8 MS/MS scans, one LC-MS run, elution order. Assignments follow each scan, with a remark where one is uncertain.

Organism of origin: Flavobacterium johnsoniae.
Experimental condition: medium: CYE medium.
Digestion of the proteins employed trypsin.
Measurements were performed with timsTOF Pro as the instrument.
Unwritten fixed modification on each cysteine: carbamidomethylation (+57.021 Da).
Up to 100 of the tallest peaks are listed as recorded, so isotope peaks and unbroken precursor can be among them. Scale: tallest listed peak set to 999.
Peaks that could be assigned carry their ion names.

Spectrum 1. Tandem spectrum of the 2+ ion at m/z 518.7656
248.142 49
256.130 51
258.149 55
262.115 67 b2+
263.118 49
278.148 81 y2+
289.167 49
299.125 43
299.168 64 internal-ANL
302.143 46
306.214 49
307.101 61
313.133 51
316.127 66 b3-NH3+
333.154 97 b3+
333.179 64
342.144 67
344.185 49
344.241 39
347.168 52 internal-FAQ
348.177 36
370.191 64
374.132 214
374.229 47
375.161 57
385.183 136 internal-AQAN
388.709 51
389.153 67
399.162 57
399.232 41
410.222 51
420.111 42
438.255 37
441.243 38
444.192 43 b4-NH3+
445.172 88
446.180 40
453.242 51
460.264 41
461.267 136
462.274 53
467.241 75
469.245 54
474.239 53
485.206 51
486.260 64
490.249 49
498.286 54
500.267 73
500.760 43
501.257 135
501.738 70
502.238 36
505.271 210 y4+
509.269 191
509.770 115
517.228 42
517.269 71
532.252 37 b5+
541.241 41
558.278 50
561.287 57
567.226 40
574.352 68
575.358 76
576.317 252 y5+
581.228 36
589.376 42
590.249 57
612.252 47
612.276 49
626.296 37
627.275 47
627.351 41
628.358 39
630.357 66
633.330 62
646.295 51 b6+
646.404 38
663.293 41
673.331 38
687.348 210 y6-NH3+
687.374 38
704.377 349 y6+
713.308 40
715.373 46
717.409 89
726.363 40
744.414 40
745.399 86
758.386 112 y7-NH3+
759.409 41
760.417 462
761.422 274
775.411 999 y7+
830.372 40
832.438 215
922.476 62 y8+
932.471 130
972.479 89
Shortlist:
#1 NFAQANLMK, very high, 99%
Formula: C45H73N13O13S
Matched intensity: 34%
Bonds covered: 7 of 8

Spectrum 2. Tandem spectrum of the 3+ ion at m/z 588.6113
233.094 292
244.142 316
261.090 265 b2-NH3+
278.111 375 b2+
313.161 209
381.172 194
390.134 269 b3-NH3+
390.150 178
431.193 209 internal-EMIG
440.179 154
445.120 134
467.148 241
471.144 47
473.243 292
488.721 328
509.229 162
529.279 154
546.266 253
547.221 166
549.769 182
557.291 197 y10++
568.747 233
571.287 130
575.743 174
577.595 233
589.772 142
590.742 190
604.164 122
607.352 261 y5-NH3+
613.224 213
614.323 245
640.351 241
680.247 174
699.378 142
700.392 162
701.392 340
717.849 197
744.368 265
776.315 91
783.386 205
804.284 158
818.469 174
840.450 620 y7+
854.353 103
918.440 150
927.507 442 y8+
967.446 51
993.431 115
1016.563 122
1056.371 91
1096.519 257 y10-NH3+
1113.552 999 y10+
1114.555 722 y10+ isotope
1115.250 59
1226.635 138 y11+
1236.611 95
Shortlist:
#1 NYEMIGESESINHIK, high, 90%
Formula: C75H118N20O27S
Matched intensity: 38%
Bonds covered: 5 of 14

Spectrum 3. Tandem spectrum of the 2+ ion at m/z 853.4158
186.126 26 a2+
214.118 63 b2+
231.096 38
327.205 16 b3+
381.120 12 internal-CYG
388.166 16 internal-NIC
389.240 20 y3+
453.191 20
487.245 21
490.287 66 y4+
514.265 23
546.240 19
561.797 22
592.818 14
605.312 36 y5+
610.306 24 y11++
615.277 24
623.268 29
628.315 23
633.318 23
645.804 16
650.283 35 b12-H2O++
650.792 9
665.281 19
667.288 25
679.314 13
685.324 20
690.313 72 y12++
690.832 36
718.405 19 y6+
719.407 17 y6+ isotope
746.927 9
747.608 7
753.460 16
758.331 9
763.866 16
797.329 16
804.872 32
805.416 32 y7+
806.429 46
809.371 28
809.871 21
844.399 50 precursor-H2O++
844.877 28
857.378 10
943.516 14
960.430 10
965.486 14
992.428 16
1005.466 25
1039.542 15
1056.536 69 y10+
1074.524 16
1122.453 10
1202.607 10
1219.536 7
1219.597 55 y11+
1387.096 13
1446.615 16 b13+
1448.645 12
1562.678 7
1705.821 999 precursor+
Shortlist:
#1 VNICYGGHSIDTEIK, very high, 99%
Formula: C73H116N20O25S
Matched intensity: 67%
Bonds covered: 10 of 14
Organism: Flavobacterium johnsoniae

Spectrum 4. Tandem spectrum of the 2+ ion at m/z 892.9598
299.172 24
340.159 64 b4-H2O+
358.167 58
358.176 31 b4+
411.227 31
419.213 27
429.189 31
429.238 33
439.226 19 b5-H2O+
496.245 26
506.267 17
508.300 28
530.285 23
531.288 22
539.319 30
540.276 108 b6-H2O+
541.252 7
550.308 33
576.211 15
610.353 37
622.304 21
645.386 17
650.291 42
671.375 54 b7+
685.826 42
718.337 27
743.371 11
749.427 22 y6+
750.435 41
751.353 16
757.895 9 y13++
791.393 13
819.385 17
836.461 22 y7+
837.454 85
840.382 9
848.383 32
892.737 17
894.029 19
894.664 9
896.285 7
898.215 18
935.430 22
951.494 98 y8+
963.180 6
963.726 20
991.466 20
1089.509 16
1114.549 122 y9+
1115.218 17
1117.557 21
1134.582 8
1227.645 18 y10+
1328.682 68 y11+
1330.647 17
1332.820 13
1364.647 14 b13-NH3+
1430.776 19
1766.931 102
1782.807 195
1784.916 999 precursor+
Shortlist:
#1 NVGSVTLYDSPTFTKR, high, 90%
Formula: C79H125N21O26
Matched intensity: 55%
Bonds covered: 8 of 15
Organism: Flavobacterium johnsoniae

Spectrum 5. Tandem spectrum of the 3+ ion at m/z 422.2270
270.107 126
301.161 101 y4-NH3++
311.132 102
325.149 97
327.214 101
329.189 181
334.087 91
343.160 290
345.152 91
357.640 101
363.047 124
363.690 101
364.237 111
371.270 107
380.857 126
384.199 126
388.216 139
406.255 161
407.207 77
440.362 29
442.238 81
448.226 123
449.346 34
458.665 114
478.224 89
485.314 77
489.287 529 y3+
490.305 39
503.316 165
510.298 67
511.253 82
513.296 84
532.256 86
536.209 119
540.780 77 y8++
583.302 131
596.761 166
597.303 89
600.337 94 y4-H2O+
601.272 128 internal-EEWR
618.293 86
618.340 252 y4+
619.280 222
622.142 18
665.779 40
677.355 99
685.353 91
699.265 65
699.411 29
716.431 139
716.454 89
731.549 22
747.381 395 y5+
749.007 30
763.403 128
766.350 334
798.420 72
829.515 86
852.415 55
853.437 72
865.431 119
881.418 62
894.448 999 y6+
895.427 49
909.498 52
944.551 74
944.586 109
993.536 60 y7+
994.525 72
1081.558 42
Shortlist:
#1 IASVFEEWRK, very high, 99%
Formula: C59H89N15O16
Matched intensity: 30%
Bonds covered: 6 of 9
Organism: Flavobacterium johnsoniae

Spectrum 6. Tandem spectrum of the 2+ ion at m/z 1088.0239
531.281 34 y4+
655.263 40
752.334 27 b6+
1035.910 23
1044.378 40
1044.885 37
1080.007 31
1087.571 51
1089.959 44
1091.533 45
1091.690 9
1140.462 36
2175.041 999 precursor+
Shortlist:
#1 NYYDPVSETNKVAYQDLR, low, 60%
#2 something else, low, 40%

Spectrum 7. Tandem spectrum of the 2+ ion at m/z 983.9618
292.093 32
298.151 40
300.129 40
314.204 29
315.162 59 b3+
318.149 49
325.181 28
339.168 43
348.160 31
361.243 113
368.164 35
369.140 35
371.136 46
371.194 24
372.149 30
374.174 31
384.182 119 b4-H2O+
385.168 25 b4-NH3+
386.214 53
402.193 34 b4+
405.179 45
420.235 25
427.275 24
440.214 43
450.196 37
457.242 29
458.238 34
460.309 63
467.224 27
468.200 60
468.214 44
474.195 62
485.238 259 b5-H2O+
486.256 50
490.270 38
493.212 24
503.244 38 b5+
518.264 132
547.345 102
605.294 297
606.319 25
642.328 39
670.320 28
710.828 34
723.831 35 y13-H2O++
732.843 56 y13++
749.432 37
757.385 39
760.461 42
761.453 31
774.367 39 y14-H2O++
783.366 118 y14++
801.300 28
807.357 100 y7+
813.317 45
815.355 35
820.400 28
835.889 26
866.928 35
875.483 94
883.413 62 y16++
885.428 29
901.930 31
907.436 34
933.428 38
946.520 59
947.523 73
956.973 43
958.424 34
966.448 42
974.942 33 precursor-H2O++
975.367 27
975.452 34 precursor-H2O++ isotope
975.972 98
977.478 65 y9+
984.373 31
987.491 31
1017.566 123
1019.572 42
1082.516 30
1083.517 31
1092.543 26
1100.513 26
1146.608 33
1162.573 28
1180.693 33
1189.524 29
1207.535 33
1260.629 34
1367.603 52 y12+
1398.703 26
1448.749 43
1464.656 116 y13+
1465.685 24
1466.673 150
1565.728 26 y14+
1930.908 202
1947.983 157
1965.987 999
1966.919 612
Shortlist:
#1 SNLSTPEFNAVDTEMSPK, high, 90%
Formula: C83H131N21O32S
Matched intensity: 18%
Bonds covered: 7 of 17
Organism: Flavobacterium johnsoniae
Probably mixed in: GM(+15.99)ISLSTNEAADNVSVTLK (2+), giving 318.15 [b3+]; 361.24 [y3+]; 405.18 [b4+]; 460.31 [y4+]; 518.26 [b5+]; 547.35 [y5+]; 605.29 [b6+]; 875.48 [y8+]; 946.52 [y9+]; 1260.63 [y12+]

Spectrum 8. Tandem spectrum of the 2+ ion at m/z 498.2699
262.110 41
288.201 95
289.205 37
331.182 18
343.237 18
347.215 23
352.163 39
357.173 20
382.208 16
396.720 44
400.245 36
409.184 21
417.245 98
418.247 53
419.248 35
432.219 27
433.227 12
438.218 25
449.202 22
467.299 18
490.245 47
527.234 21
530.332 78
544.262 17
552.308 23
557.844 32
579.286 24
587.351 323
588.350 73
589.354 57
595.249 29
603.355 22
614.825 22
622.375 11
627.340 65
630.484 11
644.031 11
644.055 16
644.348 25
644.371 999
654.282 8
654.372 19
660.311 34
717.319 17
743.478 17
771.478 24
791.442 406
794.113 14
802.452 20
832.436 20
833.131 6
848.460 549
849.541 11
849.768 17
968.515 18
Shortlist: none found